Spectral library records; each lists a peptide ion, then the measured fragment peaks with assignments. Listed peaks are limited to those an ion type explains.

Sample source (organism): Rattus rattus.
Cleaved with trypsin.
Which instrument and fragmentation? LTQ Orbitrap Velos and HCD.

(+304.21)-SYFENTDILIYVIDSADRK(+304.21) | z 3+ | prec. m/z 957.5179
> 136.076 ... 0.778 [Imm-Y]
> 304.211 ... 0.188 [y2++]
> 305.208 ... 0.172 [whole tag]
> 331.124 ... 0.184 [int. NTD]
> 391.162 ... 0.118 [int. FEN]
> 392.241 ... 0.697 [b1+]
> 440.760 ... 0.205 [y5++]
> 451.315 ... 0.270 [y1+]
> 527.309 ... 0.324 [a2+]
> 537.295 ... 0.360 [b2-H2O+]
> 555.305 ... 0.827 [b2+]
> 590.389 ... 0.162 [y2-NH3+]
> 607.417 ... 0.636 [y2+]
> 674.381 ... 0.253 [a3+]
> 702.372 ... 0.588 [b3+]
> 803.415 ... 0.123 [a4+]
> 831.416 ... 0.696 [b4+]
> 880.513 ... 0.681 [y5+]
> 945.458 ... 0.188 [b5+]
> 995.540 ... 0.236 [y6+]
> 1108.621 ... 0.369 [y7+]
> 1144.494 ... 0.146 [b7-NH3+]
> 1161.532 ... 1.000 [b7+]
> 1207.692 ... 0.252 [y8+]
> 1274.613 ... 0.161 [b8+]
> 1370.757 ... 0.248 [y9+]
Match confidence: confident, 99%